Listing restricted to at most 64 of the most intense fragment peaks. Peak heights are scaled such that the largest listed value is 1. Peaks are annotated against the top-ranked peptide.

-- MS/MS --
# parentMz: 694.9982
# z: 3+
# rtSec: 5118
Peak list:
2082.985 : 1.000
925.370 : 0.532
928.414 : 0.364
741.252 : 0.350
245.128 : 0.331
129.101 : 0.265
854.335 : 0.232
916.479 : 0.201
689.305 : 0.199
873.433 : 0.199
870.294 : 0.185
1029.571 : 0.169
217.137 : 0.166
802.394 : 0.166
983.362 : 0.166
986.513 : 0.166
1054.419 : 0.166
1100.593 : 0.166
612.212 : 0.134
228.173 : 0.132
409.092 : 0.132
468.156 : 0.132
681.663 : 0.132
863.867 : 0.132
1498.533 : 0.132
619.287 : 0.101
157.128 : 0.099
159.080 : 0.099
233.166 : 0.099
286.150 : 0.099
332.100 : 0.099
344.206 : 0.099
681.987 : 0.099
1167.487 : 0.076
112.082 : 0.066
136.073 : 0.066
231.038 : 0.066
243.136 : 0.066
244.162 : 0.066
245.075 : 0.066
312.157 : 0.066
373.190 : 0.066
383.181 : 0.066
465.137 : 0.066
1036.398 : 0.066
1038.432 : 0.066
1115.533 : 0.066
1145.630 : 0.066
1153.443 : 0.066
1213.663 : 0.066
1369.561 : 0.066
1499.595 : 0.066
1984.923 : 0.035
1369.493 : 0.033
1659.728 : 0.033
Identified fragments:
ion	m/z
y4	741.252
y5 +E	870.294
y6 +L	983.362
y7 +A	1054.419
y8 +I	1167.487
y14^2	928.414
b2 +KV	228.173
b8	916.479
b9 +I	1029.571
b10 +A	1100.593
b11 +L	1213.663
y1-H2O	129.101
y7-H2O	1036.398
Matches:
1. KVPFISEDIALEC(gsh)EGK (40%)
Neutral mass: 2081.973 Da

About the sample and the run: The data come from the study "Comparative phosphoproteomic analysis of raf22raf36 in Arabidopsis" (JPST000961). The sample was prepared from Arabidopsis thaliana. Peptides were produced with trypsin as the protease. Instrument of acquisition: TripleTOF 5600.